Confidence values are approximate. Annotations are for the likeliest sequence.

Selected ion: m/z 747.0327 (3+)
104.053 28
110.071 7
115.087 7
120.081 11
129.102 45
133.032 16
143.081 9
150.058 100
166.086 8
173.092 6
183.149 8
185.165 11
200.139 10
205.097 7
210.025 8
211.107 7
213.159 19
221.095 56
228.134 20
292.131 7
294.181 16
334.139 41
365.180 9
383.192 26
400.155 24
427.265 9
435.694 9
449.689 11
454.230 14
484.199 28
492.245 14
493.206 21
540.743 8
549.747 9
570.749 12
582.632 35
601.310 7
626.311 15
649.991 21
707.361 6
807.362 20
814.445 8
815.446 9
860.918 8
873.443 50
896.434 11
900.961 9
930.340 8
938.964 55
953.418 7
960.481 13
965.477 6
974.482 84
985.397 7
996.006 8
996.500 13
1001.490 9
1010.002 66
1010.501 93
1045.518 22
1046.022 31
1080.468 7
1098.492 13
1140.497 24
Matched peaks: M immonium (104.053), int AA-CO (115.087), int AA (143.081), y1 (150.058), a2 (200.139), b2-NH3 (211.107), y2 (221.095), b2 (228.134), y3 (292.131), b4 (427.265), b15++ (873.443), b16++ (938.964), b17-H2O++ (965.477), b17++ (974.482), b18-NH3++ (1001.490), b18++ (1010.002), b18++ iso1 (1010.501), b19++ (1045.518), b19++ iso1 (1046.022)
Best match: VQKAKLAEQAERYDDMAAAM (prob. 0.90)
Mods: none | Molecular formula: C94H155N27O32S2 | Monoisotopic mass: 2238.0773 Da | Mass error: -0.5 ppm | Intensity explained: 51% | Termini: one end was not made by the enzyme | Order not fixed by the main ion series: V1-Q2, K3-A4, K5-D15

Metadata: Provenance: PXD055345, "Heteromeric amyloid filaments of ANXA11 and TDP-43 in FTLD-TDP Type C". Sample origin: Homo sapiens. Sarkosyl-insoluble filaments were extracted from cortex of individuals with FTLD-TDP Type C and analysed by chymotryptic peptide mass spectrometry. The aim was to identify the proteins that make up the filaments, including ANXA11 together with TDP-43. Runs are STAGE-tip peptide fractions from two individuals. Recorded for this sample: material: prefrontal cortex, sarkosyl-insoluble filament extract; clinical group: FTLD-TDP type C; extract: sarkosyl-insoluble, chymotrypsin digest; fraction: 2. The digestion used chymotrypsin. Setup: Q Exactive Plus, HCD.